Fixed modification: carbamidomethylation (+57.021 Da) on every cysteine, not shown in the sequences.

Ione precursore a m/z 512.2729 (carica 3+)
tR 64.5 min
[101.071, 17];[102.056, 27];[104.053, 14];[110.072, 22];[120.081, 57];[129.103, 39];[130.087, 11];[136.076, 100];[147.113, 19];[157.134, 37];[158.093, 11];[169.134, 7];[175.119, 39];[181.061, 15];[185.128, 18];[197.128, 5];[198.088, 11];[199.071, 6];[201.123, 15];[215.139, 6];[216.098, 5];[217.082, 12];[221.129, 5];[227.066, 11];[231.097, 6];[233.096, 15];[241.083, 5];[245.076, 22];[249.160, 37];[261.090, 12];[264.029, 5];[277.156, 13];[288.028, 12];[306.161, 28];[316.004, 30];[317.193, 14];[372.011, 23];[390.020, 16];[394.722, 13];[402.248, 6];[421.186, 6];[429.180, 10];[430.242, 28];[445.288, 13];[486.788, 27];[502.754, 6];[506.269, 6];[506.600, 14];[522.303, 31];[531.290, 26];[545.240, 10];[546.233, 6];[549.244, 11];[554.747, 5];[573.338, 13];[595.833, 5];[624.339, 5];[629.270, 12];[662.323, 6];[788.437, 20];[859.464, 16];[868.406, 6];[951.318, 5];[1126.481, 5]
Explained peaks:
- a1, 101.071
- immonium F, 120.081
- y1-NH3, 158.093
- y1, 175.119
- a2, 216.098
- b2-NH3, 227.066
- y3, 317.193
- y7++, 394.722
- y8++, 430.242
- y4, 445.288
- y9++, 486.788
- parent-H2O+++, 506.269
- parent-NH3+++, 506.600
- y10++, 522.303
- b5-H2O, 545.240
- y5, 573.338
- y11++, 595.833
- y7, 788.437
- y8, 859.464
Sequence: QDTFALASQQKAAR (confidence 0.99)
Monoisotopic mass: 1533.7900 Da
Mass error: +4.5 ppm
Intensity explained: 33%
Bonds covered: 9 of 13
Protein: 3-ketoacyl-CoA thiolase, peroxisomal (ACAA1, P09110)
Position in protein: 199-212
Precursor neutral mass: 1533.797 Da
Residues the ladder does not order: Q1-T3, S8-Q9

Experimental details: Species of origin: Homo sapiens. Protease: trypsin. Fragmentation was done with HCD.